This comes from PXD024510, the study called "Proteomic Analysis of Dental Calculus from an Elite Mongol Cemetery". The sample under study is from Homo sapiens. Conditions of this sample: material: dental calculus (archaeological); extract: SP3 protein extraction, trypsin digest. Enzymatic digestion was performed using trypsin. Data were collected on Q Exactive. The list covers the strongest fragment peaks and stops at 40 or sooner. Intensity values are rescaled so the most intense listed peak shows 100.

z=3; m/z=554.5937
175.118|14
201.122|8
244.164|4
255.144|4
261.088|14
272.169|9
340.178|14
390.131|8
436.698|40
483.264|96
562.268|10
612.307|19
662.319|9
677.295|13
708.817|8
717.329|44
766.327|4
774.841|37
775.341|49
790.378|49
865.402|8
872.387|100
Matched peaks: y1 +R 175.118 | y2 +P 272.169 | y4 +PN 483.264 | y5 +E 612.307 | y6 +M(+31.99) 775.341 | y7 +P 872.387 | y7++ 436.698 | y11++ 717.329 | y12++ +D 774.841 | b5 662.319 | b6 +Q 790.378 | y2-NH3 255.144 | y11-NH3++ 708.817 | y12-NH3++ 766.327 | a2 201.122 | internal PM(+31.99) 261.088 | internal PM(+31.99)E 390.131 | internal NRYQ 562.268
Peptide: LDNRYQPM(+31.99)EPNPR
Assignment confidence: 90%
Share of listed intensity explained: 93% | Bond coverage: 9 of 12 | Organism: Homo sapiens | Observed mass: 1660.759 Da | Residues the ladder does not order: N3-Y5, P10-N11